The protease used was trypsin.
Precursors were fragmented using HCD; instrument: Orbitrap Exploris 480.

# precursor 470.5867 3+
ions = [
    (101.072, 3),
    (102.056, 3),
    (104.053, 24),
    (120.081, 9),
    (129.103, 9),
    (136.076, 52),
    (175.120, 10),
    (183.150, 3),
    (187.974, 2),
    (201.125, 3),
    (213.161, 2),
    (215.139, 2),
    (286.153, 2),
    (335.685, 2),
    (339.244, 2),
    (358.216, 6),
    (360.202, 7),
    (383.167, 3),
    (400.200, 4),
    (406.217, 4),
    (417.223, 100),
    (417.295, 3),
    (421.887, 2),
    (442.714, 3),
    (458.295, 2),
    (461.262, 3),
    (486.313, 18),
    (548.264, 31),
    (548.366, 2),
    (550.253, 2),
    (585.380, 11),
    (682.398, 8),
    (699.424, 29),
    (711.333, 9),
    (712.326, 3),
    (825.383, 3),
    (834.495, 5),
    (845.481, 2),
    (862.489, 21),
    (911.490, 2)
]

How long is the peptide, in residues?
A total of 12 residues.

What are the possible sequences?
KPIFVNYMGGQR 0.99

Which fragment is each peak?
101.072 = immonium Q; 104.053 = immonium M; 120.081 = immonium F; 136.076 = immonium Y; 175.120 = y1; 286.153 = y2-NH3; 339.244 = b3; 358.216 = internal PIF; 360.202 = y3; 400.200 = y4-NH3; 417.223 = y4; 486.313 = b4; 548.264 = y5; 585.380 = b5; 682.398 = b6-NH3; 699.424 = b6; 711.333 = y6; 834.495 = a7; 862.489 = b7

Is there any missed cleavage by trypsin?
None were missed.

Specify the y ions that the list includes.
y1, y3, y4, y5 and y6.

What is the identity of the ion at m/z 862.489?
At m/z 862.489: b7, corresponding to the first 7 residues (KPIFVNY), charge 1+.